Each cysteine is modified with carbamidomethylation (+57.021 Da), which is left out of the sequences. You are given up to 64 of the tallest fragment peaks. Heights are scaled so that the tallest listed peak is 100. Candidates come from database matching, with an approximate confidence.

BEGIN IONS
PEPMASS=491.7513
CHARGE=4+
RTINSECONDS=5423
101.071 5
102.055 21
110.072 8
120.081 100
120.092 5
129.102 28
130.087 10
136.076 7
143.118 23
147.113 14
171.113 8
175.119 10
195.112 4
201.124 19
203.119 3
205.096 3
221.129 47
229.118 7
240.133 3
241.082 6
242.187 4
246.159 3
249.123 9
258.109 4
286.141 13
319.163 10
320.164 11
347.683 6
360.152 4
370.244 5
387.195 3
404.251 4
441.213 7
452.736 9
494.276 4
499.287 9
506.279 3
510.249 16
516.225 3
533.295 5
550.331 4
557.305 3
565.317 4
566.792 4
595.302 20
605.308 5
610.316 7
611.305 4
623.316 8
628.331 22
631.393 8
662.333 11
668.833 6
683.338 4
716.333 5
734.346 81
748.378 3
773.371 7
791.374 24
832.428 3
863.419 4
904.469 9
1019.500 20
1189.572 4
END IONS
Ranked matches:
- KIQEEFGLDLEEEKEK (firm)
Mods: none
Chemical formula: C86H138N20O32
Calculated mass: 1962.9786 Da
Explained intensity: 61%
Bonds covered: 13 of 15
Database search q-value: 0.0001
Source protein: Protein PET100, mitochondrial (PET100, P38958)
Protein positions: 86-101
Peak identities:
ion	m/z
y1 +K	147.113
y3 +KE	404.251
y4 +E	533.295
y5 +E	662.333
y6 +E	791.374
y7 +L	904.469
y7²⁺	452.736
y8 +D	1019.500
y8²⁺	510.249
y9²⁺ +L	566.792
y10²⁺ +G	595.302
y11²⁺ +F	668.833
b2 +KI	242.187
b3 +Q	370.244
b4 +E	499.287
b5 +E	628.331
b7 +FG	832.428
y1-H2O	129.102
y1-NH3	130.087
y6-H2O	773.371
y6-H2O²⁺	387.195
b5-H2O	610.316
b5-NH3	611.305
internal GL-CO	143.118
internal GL	171.113
internal LD-CO	201.124
internal FG	205.096
internal LD	229.118
internal QE	258.109
internal GLD	286.141
Q immonium	101.071
E immonium	102.055
F immonium	120.081

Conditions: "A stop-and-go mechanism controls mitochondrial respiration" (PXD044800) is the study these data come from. In terms of species, the sample is from Saccharomyces cerevisiae. Recorded for this sample: material: mitochondria. Protease for the digest: trypsin. Mass spectrometer used: Orbitrap Exploris 480.